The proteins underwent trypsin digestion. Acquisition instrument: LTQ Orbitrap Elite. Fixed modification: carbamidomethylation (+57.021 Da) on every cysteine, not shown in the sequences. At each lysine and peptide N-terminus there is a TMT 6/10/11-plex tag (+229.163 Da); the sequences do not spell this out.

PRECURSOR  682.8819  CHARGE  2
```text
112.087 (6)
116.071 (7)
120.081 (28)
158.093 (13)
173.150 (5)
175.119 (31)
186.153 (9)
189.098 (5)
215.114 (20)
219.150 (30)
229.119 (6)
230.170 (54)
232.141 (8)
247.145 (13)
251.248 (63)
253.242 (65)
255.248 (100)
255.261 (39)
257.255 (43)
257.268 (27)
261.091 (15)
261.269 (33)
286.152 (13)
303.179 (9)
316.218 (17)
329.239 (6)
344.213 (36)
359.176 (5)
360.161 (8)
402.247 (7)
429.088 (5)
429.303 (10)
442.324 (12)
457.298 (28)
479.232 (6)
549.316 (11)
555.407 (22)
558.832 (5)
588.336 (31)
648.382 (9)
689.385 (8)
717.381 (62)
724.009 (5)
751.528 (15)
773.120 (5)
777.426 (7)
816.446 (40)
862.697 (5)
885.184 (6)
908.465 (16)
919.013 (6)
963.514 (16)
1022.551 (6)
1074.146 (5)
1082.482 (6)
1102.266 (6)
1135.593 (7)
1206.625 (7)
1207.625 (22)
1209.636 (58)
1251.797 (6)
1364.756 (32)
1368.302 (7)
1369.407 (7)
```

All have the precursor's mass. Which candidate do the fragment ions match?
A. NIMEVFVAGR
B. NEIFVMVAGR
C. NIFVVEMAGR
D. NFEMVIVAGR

The answer is A. Matching b and y ions: 14 for A, 6 for B, 6 for C and 6 for D.

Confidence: high
Peak annotations: 175.119 is y1; 232.141 is y2; 303.179 is y3; 402.247 is y4; 549.316 is y5; 648.382 is y6; 777.426 is y7; 908.465 is y8; 344.213 is b1; 457.298 is b2; 588.336 is b3; 717.381 is b4; 816.446 is b5; 963.514 is b6; 158.093 is y1-NH3; 215.114 is y2-NH3; 286.152 is y3-NH3; 316.218 is a1; 429.303 is a2; 689.385 is a4; 1364.756 is parent; 360.161 is internal-MEV; 112.087 is immonium R-NH3; 120.081 is immonium F; 230.170 is tag ion